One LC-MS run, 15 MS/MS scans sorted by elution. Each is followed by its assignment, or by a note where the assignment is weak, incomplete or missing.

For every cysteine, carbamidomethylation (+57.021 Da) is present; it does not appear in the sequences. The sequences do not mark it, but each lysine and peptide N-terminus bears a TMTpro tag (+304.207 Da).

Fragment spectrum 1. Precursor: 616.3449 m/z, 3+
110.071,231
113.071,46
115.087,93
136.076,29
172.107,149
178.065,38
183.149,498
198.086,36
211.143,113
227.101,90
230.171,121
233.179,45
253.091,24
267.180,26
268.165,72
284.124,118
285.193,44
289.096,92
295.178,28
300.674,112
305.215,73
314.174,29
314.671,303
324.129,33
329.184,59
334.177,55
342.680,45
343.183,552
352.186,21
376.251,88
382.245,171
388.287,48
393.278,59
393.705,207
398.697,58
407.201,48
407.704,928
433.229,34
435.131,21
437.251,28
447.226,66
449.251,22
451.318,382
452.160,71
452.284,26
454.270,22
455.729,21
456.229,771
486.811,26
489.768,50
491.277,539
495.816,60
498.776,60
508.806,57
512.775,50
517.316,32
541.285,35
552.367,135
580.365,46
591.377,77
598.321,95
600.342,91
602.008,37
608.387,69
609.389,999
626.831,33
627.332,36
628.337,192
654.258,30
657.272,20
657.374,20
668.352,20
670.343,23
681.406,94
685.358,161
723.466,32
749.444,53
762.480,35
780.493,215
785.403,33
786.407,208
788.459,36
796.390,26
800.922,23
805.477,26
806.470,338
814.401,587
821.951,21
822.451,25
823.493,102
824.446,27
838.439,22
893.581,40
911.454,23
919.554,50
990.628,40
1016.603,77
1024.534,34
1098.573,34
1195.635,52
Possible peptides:
  ADHGEPIGRGTK via the M+1 peak, 90%
Explained peaks: {"y3": 609.389, "b5^2+": 407.704, "b6^2+": 456.229, "b5": 814.401, "b4^2+": 343.183, "b2": 491.277, "int PI-CO": 183.149, "y1": 451.318, "b3^2+": 314.671, "imm H": 110.071, "a5": 786.407, "b3": 628.337, "b4": 685.358, "y2": 552.367, "int GEP": 284.124, "int PI": 211.143, "a3": 600.342, "int EP": 227.101, "b1": 376.251, "y3-H2O": 591.377, "cleaved tag": 305.215, "int PIG": 268.165, "b6-H2O^2+": 447.226, "b5-H2O^2+": 398.697, "b4-H2O^2+": 334.177, "b7^2+": 512.775, "b8^2+": 541.285, "b7": 1024.534, "int HGE": 324.129, "b5-H2O": 796.390, "y5-NH3": 805.477, "int DH": 253.091, "b6": 911.454}

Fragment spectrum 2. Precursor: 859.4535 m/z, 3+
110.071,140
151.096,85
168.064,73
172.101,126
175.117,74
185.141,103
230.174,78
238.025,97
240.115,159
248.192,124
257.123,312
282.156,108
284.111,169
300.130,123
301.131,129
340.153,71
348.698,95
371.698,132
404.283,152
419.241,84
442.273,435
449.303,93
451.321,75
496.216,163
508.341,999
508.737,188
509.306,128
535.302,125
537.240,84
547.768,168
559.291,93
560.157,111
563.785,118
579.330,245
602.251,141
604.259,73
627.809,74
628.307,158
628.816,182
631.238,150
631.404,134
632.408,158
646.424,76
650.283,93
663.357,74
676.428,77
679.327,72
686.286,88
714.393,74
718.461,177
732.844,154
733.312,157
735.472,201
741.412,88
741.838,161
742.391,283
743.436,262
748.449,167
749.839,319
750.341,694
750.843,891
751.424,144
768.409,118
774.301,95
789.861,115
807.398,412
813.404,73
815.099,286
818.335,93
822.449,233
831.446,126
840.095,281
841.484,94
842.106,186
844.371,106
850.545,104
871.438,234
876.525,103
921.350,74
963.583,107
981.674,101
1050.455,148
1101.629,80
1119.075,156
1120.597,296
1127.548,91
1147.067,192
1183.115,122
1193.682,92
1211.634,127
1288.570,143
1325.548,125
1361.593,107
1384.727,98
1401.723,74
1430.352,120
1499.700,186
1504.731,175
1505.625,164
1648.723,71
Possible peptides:
  HHYEQQQEDLARN[+0.9840]LGK via the M+1 peak, 90%
Explained peaks: {"y2": 508.341, "b9^2+ M+1": 750.843, "b9^2+": 750.341, "b1": 442.273, "b3": 742.391, "b2": 579.330, "b4": 871.438, "b9": 1499.700, "b9-NH3^2+": 741.838, "b7^2+": 628.307, "imm H": 110.071, "b3^2+": 371.698, "y6": 963.583, "b6": 1127.548, "y1": 451.321, "a3": 714.393}

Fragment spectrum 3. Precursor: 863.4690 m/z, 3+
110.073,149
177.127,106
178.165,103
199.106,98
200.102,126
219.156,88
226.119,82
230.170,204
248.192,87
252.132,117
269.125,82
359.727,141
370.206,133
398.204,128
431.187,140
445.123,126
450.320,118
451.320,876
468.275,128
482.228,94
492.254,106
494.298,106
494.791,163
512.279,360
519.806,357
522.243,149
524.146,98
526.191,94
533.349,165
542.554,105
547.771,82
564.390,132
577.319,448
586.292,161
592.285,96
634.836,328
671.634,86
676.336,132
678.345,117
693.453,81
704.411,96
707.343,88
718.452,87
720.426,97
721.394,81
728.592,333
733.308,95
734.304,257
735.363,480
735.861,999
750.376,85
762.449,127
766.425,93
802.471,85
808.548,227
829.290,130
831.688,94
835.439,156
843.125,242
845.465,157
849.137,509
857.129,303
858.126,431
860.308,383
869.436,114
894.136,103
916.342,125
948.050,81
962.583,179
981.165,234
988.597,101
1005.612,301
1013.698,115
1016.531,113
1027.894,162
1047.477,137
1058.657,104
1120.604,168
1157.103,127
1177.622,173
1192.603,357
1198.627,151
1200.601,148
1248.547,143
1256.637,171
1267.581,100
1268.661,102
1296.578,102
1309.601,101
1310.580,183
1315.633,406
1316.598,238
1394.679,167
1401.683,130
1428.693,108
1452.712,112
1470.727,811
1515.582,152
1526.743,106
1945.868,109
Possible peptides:
  AKDDDDSDIPTAQ[+0.9840]RK, 90%
Explained peaks: {"b8^2+": 735.861, "y1": 451.320, "b8": 1470.727, "b5^2+": 577.319, "b4^2+": 519.806, "b6^2+": 634.836, "y6": 1005.612, "b2": 808.548, "y6-NH3^2+": 494.791, "b7^2+": 678.345, "b8-H2O": 1452.712, "y6-H2O^2+": 494.298, "b6": 1268.661, "y3-H2O": 718.452}

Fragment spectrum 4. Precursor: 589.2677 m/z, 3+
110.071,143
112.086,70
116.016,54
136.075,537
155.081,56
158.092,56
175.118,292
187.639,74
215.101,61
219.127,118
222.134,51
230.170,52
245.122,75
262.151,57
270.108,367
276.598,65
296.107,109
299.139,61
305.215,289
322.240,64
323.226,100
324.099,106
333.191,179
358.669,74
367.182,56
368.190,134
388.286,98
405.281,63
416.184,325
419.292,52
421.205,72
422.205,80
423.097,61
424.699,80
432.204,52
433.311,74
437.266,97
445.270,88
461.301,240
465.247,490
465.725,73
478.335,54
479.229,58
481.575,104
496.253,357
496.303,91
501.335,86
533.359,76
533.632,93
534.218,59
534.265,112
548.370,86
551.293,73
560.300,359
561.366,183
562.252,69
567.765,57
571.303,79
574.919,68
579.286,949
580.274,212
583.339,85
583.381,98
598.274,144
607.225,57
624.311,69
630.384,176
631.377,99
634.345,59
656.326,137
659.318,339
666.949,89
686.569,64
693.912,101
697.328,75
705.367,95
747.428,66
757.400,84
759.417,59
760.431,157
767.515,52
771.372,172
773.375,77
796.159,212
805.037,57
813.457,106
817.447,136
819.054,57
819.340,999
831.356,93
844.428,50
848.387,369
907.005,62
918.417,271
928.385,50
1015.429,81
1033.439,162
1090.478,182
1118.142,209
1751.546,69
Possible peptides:
  CNPGDVCYYASR, 99%
Explained peaks: {"y6": 819.340, "b2": 579.286, "imm Y": 136.075, "b1": 465.247, "b5": 848.387, "int PGD": 270.108, "y4": 496.253, "y5": 659.318, "y1": 175.118, "cleaved tag": 305.215, "y7": 918.417, "y9": 1090.478, "y3": 333.191, "y8": 1033.439, "int CY-CO": 296.107, "int CY": 324.099, "b5-NH3": 831.356, "y8-H2O": 1015.429, "y2-NH3": 245.122, "a2": 551.293, "imm R-NH3": 112.086, "b2-NH3": 562.252, "int DV": 215.101, "y4-NH3": 479.229, "y2": 262.151, "y1-NH3": 158.092, "int PG": 155.081}

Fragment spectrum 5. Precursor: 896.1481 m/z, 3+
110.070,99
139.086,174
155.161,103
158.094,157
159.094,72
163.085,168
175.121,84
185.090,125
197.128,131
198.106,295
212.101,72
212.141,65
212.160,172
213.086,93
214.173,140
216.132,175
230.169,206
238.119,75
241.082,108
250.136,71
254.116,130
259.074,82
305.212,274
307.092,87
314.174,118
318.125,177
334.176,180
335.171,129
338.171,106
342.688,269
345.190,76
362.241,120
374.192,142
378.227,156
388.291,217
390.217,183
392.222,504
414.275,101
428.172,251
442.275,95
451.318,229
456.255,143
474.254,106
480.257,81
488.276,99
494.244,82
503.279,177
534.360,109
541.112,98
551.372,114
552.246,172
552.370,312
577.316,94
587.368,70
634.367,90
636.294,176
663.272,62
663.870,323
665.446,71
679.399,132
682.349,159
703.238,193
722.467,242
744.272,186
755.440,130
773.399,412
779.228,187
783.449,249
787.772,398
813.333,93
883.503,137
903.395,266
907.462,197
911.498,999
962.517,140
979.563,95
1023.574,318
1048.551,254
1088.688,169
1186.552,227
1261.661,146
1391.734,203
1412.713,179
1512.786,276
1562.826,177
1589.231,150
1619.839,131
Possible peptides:
  HQNVQLPREGQEDQ[+0.9840]GLTK, 40%
  HQNVQLPREGQ[+0.9840]EDQGLTK, 30%
Explained peaks under the best match: {"b5": 911.498, "b4^2+": 392.222, "y2": 552.370, "cleaved tag": 305.212, "b3^2+": 342.688, "b4": 783.449, "y4": 722.467, "y1": 451.318, "b3-NH3^2+": 334.176, "b5^2+": 456.255, "a5": 883.503, "a4": 755.440, "y2-H2O": 534.360, "a1": 414.275, "imm H": 110.070, "b1": 442.275, "y3": 665.446}

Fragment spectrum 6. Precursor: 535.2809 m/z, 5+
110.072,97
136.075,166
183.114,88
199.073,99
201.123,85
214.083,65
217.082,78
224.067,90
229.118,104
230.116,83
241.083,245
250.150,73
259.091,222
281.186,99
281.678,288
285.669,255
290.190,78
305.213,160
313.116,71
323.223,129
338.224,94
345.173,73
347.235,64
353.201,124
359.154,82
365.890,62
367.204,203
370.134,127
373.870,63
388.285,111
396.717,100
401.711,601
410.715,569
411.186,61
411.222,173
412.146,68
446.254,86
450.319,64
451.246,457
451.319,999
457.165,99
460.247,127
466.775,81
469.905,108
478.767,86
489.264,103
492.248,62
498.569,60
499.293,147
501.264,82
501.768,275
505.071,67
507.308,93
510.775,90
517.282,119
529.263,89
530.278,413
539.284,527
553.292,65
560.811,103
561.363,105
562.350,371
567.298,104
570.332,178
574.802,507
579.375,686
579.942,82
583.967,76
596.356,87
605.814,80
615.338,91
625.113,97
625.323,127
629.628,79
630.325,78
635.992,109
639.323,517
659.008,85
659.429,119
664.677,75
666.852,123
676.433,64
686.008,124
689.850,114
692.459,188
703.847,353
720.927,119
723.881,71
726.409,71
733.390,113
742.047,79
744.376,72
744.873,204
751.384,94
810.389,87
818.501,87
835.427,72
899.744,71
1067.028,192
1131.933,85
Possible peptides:
  GHAYSVTGAEEVESNGSLQK via the M+1 peak, 98%
Explained peaks: {"y1": 451.319, "y2": 579.375, "b5-H2O^2+": 401.711, "b5^2+": 410.715, "b8^2+": 539.284, "b10^2+": 639.323, "b9^2+": 574.802, "b6-H2O^2+": 451.246, "b8-H2O^2+": 530.278, "y2-NH3": 562.350, "b11^2+": 703.847, "y2-NH3^2+": 281.678, "b7-H2O^2+": 501.768, "b3^2+": 285.669, "int EE-H2O": 241.083, "int EE": 259.091, "b12-H2O^2+ M+1": 744.873, "b4^2+": 367.204, "y3": 692.459, "b3": 570.332, "imm Y": 136.075, "cleaved tag": 305.213, "b2": 499.293, "b6^2+": 460.247, "b4": 733.390, "y2-H2O": 561.363, "int EV": 229.118, "int ES-H2O": 199.073, "imm H": 110.072, "y3-NH3^2+": 338.224, "b7^2+": 510.775, "y5-H2O": 818.501, "int VT": 201.123, "int TGAE": 359.154, "y6-H2O^2+": 466.775, "int ES": 217.082, "y2^2+": 290.190, "b10-H2O^2+": 630.325, "int SVTG": 345.173, "b2^2+": 250.150, "b12-H2O^2+": 744.376}

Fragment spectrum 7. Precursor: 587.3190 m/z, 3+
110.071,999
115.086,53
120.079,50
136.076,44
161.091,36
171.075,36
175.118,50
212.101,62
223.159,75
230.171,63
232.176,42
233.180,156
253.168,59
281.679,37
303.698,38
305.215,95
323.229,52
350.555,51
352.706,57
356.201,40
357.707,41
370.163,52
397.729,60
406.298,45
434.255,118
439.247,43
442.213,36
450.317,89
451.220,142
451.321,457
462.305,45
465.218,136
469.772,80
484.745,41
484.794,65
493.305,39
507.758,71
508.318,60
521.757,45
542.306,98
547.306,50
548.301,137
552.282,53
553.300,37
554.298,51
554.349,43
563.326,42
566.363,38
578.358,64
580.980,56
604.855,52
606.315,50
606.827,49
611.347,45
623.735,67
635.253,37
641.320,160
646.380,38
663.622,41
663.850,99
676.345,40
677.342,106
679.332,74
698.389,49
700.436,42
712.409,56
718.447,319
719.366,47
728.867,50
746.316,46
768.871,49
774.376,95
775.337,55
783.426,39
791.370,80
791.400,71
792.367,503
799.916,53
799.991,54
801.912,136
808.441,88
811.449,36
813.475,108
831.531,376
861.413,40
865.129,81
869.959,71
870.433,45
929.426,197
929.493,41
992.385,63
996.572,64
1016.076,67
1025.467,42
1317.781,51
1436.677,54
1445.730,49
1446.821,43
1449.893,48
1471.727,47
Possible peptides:
  ENEDHLN[-17.0265]GLK, 70%
Explained peaks: {"imm H": 110.071, "b4": 792.367, "y1": 451.321, "y5": 831.531, "y4": 718.447, "b5": 929.426, "b2": 548.301, "b5^2+": 465.218, "b1": 434.255, "b3": 677.342, "y9^2+": 663.850, "y7^2+": 542.306, "cleaved tag": 305.215, "y6^2+": 484.794, "b4-NH3": 775.337, "y8^2+": 606.827, "b6^2+": 521.757, "b6-NH3": 1025.467}

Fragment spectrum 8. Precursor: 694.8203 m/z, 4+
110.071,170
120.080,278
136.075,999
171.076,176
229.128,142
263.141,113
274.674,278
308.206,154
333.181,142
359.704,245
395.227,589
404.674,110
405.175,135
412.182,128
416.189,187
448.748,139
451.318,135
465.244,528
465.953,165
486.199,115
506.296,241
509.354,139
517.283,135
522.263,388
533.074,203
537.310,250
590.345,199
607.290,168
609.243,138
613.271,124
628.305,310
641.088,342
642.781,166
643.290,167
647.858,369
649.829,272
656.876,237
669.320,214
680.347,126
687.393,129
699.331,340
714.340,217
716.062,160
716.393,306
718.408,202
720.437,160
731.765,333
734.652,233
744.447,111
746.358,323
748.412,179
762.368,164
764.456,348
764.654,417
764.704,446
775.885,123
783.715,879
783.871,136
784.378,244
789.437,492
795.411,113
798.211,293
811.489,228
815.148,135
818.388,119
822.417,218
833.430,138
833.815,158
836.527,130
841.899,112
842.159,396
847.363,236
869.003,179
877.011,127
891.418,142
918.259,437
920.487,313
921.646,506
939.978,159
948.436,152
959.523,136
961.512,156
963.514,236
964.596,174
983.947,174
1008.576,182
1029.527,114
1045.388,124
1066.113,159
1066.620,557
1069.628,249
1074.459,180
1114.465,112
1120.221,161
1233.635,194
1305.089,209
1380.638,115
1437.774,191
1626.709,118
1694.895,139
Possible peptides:
  CYYSNTDAVIYVVDSCDRDR via the M+1 peak, 60%
Explained peaks: {"imm Y": 136.075, "b1": 465.244, "y11^2+": 699.331, "b2": 628.305, "y13^2+": 784.378, "y17-H2O^2+": 983.947, "y10^2+": 642.781, "y6^2+ M+1": 405.175, "y11-NH3": 1380.638, "y14^2+": 841.899, "y6^2+": 404.674}

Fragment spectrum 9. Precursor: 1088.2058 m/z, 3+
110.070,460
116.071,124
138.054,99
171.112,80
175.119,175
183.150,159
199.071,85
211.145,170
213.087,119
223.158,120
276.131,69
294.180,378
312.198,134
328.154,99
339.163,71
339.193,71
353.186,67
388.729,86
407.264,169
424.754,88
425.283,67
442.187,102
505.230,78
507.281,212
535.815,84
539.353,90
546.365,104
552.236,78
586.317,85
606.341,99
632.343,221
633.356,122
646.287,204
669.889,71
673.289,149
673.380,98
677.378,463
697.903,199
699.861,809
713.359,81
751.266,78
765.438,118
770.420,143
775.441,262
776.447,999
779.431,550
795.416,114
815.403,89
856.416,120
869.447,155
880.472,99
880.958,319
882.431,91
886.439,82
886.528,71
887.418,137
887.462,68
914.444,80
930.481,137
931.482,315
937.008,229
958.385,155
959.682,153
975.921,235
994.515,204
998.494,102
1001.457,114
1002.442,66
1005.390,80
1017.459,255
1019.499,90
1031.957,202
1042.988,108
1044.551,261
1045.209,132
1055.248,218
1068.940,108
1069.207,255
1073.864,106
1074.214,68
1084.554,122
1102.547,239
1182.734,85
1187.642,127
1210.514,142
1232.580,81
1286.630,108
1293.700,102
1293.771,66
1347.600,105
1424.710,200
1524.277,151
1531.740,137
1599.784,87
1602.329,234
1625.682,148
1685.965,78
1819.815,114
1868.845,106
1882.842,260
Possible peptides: no reliable match

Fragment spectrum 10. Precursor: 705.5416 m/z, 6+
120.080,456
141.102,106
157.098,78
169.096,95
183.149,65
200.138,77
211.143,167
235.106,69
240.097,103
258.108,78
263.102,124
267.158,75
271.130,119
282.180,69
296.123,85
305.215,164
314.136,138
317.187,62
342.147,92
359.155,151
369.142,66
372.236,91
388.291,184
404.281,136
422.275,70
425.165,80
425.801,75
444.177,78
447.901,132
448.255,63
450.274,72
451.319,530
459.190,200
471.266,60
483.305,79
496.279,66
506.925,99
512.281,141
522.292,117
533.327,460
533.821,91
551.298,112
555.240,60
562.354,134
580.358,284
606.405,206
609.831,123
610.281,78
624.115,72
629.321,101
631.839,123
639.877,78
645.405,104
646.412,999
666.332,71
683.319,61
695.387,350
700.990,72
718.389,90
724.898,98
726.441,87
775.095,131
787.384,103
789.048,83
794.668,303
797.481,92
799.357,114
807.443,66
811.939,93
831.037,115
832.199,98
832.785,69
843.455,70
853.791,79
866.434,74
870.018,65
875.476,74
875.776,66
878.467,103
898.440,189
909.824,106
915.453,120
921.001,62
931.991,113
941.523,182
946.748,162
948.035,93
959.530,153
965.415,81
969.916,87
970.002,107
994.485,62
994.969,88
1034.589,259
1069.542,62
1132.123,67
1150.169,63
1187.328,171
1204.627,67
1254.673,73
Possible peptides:
  VELPSEEQVSGSQGPSEEKPAPLATEVFDEK via the M+2 peak, 90%
Explained peaks: {"b3": 646.412, "y1": 451.319, "b2": 533.327, "imm F": 120.080, "y3": 695.387, "y2": 580.358, "y5": 941.523, "cleaved tag": 305.215, "b6": 959.530, "int PSE": 314.136, "b1": 404.281, "y2-H2O": 562.354, "y10-NH3^2+": 718.389, "int PSE-H2O": 296.123, "int PSEEK": 875.476, "int APL": 282.180, "y5^2+": 471.266}

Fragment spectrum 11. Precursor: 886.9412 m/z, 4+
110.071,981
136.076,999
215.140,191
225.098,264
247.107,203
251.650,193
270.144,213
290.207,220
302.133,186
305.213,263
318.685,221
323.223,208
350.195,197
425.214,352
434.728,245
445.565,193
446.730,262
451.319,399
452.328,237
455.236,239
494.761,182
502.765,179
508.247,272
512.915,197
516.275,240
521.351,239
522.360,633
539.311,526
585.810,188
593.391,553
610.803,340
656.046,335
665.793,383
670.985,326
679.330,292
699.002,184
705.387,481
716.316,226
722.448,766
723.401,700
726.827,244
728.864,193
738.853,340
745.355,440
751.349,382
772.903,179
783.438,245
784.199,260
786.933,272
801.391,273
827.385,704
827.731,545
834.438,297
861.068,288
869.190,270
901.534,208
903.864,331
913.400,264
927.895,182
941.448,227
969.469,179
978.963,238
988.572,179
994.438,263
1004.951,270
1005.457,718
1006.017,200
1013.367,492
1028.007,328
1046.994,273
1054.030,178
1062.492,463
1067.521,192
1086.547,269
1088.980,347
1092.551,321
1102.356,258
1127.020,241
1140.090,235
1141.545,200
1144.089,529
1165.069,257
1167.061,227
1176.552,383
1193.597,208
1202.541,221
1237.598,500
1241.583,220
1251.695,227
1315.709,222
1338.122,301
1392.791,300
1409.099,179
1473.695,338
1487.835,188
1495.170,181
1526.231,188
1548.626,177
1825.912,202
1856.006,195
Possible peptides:
  SFPSYYTSHVQEEQIEVEETIEAAK and a sodium ion in place of a proton (+21.982 Da), position not fixed by the fragments, 40%
Explained peaks: {"imm Y": 136.076, "imm H": 110.071, "y4": 722.448, "b14^2+": 1005.457, "b4": 723.401, "y2": 522.360, "y3": 593.391, "b2": 539.311, "b8": 1237.598, "b4-H2O": 705.387, "y1": 451.319, "int TSHV": 425.214, "y15-NH3^2+": 1028.007, "b11^2+": 801.391, "cleaved tag": 305.213, "b13^2+": 941.448, "b17-H2O^2+": 1167.061}

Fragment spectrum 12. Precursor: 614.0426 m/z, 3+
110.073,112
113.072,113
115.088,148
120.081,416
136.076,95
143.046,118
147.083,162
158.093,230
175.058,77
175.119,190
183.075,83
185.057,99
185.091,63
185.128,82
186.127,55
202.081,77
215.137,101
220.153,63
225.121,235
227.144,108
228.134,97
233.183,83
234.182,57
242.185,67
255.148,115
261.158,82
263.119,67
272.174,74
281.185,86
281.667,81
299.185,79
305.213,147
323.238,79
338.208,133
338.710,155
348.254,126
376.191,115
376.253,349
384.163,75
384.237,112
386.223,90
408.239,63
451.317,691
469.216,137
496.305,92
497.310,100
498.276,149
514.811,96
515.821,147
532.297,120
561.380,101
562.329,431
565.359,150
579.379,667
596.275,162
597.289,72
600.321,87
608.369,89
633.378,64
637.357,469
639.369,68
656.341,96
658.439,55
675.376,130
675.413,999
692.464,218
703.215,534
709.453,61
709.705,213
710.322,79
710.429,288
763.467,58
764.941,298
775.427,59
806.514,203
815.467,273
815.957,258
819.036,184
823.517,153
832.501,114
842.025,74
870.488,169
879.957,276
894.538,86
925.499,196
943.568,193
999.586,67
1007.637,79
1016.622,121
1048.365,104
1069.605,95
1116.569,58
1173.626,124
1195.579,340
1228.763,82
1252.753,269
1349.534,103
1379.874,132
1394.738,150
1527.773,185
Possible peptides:
  AWLRLALMQK via the M+2 peak, 90%
Explained peaks: {"b3": 675.413, "y1": 451.317, "y2": 579.379, "b2": 562.329, "b1": 376.253, "y3": 710.429, "y4": 823.517, "cleaved tag": 305.213, "a1": 348.254, "y5": 894.538, "y6": 1007.637}

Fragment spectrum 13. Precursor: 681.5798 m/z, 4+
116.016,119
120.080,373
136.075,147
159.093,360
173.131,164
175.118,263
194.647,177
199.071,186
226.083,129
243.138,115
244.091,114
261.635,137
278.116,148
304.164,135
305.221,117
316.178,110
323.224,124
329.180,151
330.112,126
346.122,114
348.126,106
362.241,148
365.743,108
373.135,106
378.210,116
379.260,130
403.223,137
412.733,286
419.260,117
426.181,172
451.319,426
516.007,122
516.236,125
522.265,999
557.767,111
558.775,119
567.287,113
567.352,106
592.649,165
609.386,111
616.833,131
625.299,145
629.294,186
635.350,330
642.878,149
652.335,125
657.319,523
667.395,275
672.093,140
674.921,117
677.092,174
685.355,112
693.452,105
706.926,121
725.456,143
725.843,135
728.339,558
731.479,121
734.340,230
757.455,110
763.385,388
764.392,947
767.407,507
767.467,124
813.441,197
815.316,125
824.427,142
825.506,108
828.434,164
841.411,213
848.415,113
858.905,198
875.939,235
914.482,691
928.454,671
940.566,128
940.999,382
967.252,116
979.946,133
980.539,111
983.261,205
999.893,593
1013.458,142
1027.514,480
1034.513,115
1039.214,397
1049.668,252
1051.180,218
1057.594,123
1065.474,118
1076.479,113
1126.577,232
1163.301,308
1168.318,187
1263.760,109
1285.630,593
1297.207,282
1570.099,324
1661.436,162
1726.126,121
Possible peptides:
  GCIEMDTLNEEVVSLYNFER via the M+1 peak, 99%
Explained peaks: {"b2": 522.265, "b4": 764.392, "y7": 928.454, "y5": 728.339, "y8": 1027.514, "imm F": 120.080, "b3": 635.350, "y1": 175.118, "y9": 1126.577, "y6": 841.411, "int TLN": 329.180, "b1": 362.241, "imm Y": 136.075, "y2": 304.164, "y16^2+": 979.946, "y14-NH3^2+": 848.415, "int NEE": 373.135}

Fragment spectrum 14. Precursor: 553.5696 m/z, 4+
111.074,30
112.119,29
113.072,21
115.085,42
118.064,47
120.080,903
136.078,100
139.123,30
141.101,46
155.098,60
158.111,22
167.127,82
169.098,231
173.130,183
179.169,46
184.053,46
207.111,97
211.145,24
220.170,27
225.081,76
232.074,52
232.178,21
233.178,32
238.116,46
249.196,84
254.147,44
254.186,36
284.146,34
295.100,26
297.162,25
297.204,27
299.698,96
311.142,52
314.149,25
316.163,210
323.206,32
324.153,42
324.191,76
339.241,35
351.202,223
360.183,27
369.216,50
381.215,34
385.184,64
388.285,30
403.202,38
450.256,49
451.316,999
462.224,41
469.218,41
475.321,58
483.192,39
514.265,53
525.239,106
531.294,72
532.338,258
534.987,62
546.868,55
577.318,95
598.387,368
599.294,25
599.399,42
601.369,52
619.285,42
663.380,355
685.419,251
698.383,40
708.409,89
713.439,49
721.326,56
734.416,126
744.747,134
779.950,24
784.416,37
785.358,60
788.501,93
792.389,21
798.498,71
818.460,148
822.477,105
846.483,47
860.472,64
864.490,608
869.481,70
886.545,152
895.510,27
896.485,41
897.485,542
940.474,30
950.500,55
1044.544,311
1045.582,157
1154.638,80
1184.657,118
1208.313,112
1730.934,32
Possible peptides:
  GLGMAYFPAISLSFK via the M+1 peak, 99%
Explained peaks: {"y1": 451.316, "imm F": 120.080, "b6": 897.485, "y2": 598.387, "b4": 663.380, "b7": 1044.544, "b3": 532.338, "y3": 685.419, "int PA": 169.098, "int FPA": 316.163, "b5": 734.416, "imm Y": 136.078, "y2^2+": 299.698, "y4": 798.498, "a6": 869.481, "b2": 475.321, "int PA-CO": 141.101}

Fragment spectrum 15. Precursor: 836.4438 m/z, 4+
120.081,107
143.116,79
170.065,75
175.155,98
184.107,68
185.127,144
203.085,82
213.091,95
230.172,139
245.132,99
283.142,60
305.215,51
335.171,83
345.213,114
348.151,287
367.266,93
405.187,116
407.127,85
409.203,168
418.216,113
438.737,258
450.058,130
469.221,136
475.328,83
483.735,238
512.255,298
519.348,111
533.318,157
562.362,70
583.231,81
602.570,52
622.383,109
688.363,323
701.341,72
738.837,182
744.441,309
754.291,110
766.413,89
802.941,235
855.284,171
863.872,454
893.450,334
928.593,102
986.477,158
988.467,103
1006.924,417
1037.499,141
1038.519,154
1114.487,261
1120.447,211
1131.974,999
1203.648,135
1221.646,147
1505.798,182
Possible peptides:
  GEAICMAIALMTTAVISTCDHGIVAK via the M+1 peak, 60%
Explained peaks: {"b9": 1221.646, "b7": 1037.499, "y8": 1203.648, "y6": 928.593, "cleaved tag": 305.215}

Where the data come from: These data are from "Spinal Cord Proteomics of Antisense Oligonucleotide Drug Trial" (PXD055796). Organism of origin: Homo sapiens. Sample details: run type: fraction series; material: spinal cord tissue; extract: high-pH reversed-phase peptide fraction; fraction: 60. For digestion, trypsin was used. Spectra from Orbitrap Astral, fragmentation method HCD.